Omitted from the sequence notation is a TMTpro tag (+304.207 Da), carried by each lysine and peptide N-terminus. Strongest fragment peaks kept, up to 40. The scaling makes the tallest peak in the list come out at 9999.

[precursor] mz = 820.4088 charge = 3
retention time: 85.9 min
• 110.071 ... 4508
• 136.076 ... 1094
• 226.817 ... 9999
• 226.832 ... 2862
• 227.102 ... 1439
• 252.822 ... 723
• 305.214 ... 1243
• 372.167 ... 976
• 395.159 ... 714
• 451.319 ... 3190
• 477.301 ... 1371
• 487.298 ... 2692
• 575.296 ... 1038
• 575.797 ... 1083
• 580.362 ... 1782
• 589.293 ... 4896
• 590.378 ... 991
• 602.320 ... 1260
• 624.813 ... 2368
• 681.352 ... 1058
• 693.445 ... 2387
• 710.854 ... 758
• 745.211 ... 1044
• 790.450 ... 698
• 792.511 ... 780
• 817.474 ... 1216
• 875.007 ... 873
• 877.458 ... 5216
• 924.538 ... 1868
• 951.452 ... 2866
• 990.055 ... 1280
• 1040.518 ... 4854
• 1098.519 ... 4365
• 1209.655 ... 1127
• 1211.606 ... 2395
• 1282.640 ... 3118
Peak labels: 487.30 = y5+, 602.32 = y6+, 951.45 = y9+, 1098.52 = y10+, 1211.61 = y11+, 1282.64 = y12+, 477.30 = b2+, 590.38 = b3+, 877.46 = b6+, 1040.52 = b7+, 589.29 = b8++, 624.81 = b9++, 681.35 = b10++, 372.17 = internal YHA, 110.07 = Imm-H, 136.08 = Imm-Y, 305.21 = cleaved tag
Match: TALGN[+0.9840]DYHALFSFDDALAGR
Reliability: good
Modifications: deamidation on N5
Molecular formula: C104[13C]7H164N26[15N]2O35
Error: -1.8 ppm
Intensity explained: 56%
Bonds covered: 10 of 19
Order not fixed by the main ion series: T1-A2, G4-D6, S12-D14, A16-R20

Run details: Enzymatic digestion was performed using trypsin. Data acquired on Orbitrap Fusion Lumos.